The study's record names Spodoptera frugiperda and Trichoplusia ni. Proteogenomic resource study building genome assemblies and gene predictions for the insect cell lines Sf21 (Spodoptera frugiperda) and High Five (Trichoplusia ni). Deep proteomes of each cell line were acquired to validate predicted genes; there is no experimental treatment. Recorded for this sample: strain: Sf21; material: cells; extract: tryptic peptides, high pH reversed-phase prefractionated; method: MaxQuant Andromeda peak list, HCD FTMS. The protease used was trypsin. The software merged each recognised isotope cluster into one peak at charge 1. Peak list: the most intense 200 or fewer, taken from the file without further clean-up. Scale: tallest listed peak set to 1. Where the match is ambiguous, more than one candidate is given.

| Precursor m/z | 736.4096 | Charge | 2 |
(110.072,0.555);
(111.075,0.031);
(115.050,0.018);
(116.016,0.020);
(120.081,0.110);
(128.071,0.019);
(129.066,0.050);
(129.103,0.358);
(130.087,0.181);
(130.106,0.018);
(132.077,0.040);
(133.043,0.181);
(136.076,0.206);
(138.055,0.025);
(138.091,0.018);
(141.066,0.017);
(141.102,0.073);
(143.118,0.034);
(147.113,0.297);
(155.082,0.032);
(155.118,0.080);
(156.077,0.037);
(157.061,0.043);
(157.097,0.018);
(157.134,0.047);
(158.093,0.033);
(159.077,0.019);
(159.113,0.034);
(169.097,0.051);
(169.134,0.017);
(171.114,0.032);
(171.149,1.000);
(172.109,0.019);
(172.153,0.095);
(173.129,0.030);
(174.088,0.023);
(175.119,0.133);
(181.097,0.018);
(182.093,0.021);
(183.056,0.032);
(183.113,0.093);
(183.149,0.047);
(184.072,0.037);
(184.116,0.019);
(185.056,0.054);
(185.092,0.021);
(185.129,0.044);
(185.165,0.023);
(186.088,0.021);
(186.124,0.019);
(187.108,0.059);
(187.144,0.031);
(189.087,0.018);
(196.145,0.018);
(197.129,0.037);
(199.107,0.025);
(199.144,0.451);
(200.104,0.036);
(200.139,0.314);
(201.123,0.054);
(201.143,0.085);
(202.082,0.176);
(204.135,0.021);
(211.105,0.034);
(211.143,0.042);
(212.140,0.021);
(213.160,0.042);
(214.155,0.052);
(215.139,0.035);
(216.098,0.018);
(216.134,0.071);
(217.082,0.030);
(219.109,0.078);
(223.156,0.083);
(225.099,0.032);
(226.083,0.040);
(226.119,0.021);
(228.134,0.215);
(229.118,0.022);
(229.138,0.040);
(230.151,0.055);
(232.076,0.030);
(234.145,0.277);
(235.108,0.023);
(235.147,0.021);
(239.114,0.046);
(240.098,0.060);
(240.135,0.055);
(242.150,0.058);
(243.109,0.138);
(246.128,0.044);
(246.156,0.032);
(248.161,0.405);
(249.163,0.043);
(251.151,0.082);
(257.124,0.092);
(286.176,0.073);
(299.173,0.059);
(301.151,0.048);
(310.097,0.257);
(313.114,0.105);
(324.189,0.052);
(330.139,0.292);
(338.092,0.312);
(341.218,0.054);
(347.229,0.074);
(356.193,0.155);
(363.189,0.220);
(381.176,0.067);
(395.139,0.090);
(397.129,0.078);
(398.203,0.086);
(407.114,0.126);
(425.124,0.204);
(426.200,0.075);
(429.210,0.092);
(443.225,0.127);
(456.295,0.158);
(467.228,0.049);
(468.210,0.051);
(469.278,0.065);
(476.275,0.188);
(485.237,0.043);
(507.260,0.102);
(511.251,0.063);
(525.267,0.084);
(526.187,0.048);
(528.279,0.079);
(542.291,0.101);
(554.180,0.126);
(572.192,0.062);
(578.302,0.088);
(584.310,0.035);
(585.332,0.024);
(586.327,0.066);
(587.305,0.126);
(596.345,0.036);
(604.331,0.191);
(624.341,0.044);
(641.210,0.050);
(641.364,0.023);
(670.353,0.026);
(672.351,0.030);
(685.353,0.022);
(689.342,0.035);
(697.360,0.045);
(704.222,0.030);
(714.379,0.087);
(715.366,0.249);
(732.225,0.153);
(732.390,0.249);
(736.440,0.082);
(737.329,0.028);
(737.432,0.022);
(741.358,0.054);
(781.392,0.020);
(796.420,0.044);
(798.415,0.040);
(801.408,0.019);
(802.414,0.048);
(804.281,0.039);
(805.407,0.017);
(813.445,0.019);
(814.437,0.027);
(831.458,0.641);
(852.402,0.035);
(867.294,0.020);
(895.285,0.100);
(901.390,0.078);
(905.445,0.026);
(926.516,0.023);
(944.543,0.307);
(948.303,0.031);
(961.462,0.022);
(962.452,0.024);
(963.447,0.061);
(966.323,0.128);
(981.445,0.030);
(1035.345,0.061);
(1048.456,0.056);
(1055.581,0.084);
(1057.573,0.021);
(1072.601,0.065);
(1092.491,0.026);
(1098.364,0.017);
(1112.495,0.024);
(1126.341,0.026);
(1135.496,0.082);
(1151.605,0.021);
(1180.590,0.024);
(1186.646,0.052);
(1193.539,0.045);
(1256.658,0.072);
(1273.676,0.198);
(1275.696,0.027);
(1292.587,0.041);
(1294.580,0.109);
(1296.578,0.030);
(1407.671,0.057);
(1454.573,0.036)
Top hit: VVSNQIVQQLDTK (99%)
Modified residues: none
Molecular formula: C63H110N18O22
Bond coverage: 11 of 12
Precursor neutral mass: 1470.805 Da
Order not fixed by the main ion series: none
Peak assignments:
129.103 y_1-H2O
130.087 y_1-NH3
130.106 y_1-H2O isotope
147.113 y_1
171.149 a_2
172.153 a_2 isotope
199.144 b_2
230.151 y_2-H2O
248.161 y_2
249.163 y_2 isotope
286.176 b_3
301.151 int. VSN
330.139 int. SNQ
341.218 int. QIV
356.193 int. NQI
363.189 y_3
429.210 int. VSNQ
443.225 int. SNQI
469.278 int. QIVQ
476.275 y_4
485.237 int. QQLD
511.251 b_5-NH3
528.279 b_5
587.305 y_5-NH3
604.331 y_5
624.341 b_6-NH3
641.364 b_6
714.379 y_6-H2O
715.366 y_6-NH3
732.390 y_6
813.445 y_7-H2O
814.437 y_7-NH3
831.458 y_7
944.543 y_8
1055.581 y_9-NH3
1072.601 y_9
1186.646 y_10
1256.658 y_11-NH3
1273.676 y_11